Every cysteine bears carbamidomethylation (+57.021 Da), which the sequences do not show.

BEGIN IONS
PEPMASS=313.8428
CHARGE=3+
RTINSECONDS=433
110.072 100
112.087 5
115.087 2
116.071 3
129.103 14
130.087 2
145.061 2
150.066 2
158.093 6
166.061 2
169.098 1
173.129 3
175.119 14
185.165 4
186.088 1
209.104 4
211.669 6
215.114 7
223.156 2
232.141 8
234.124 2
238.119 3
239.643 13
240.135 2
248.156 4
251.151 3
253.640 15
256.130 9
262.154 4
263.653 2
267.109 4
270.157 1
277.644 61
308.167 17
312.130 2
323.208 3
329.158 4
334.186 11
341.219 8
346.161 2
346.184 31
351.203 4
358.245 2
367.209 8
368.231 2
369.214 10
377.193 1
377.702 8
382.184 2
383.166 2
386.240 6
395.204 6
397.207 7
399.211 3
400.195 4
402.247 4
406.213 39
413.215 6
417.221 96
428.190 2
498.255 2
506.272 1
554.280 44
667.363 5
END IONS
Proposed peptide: KGSLHANGR
Confidence: 0.99
Not ruled out: none
PTMs: none | Monoisotopic mass: 938.5046 Da | Source protein: Ceruloplasmin (CP, P00450) | Protein positions: 562-570 | Protein's organism: Homo sapiens | Measured neutral mass: 938.507 Da | Order not fixed by the main ion series: none
Explained peaks:
110.072 → imm H
112.087 → imm R-NH3
145.061 → int GS
158.093 → y1-NH3
169.098 → b2-NH3
175.119 → y1
186.088 → int AN
209.104 → int HA
215.114 → y2-NH3
223.156 → int LH-CO
232.141 → y2
251.151 → int LH
253.640 → b5-NH3 2+
256.130 → b3-NH3
262.154 → b5 2+
277.644 → y5 2+
308.167 → prec-NH3 3+
329.158 → y3-NH3
334.186 → y6 2+
346.184 → y3
358.245 → a4
368.231 → b4-H2O
369.214 → b4-NH3
377.702 → y7 2+
386.240 → b4
395.204 → int GSLH
397.207 → y8-H2O 2+
399.211 → y4-H2O
400.195 → y4-NH3
406.213 → y8 2+
417.221 → y4
506.272 → b5-NH3
554.280 → y5
667.363 → y6

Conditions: Sampled organism(s): Homo sapiens. Sample details: material: stimulated saliva; extract: LysC and trypsin digest; method: nano-LC C18 reversed phase, Q Exactive HF, top12 DDA HCD. Peptides were produced with trypsin as the protease. The fragmentation method was HCD.